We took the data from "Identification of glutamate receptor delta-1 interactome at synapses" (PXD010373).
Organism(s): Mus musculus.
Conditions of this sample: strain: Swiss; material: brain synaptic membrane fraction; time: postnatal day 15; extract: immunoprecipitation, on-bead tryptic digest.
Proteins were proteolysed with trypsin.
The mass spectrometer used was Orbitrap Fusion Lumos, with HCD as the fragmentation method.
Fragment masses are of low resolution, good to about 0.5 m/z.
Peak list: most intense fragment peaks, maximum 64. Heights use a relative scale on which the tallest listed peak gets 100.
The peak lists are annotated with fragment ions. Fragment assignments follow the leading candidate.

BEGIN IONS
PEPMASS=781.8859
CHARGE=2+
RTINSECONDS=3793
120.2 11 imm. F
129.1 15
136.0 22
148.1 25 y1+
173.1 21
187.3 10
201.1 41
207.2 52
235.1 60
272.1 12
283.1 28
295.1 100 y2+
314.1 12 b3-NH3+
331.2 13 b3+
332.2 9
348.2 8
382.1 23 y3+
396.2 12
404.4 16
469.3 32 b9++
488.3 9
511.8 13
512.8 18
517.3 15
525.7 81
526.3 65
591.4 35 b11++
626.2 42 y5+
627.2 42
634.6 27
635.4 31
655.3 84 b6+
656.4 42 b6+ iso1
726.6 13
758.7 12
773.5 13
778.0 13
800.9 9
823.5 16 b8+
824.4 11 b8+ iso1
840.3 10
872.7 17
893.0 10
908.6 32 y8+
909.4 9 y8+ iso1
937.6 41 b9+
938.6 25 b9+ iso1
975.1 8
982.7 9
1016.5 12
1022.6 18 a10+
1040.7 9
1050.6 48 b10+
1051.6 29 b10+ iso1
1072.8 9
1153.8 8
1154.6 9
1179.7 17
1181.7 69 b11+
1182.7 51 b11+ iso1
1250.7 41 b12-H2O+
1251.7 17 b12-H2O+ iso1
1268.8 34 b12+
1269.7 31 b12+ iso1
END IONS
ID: SSRPQVPANLMSFE
Confidence: 99%
PTMs: none; Chemical formula: C67H107N19O22S; Mass error: +0.9 ppm; Bonds covered: 8 of 13; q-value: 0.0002; Organism: Mus musculus; Precursor neutral mass: 1561.757 Da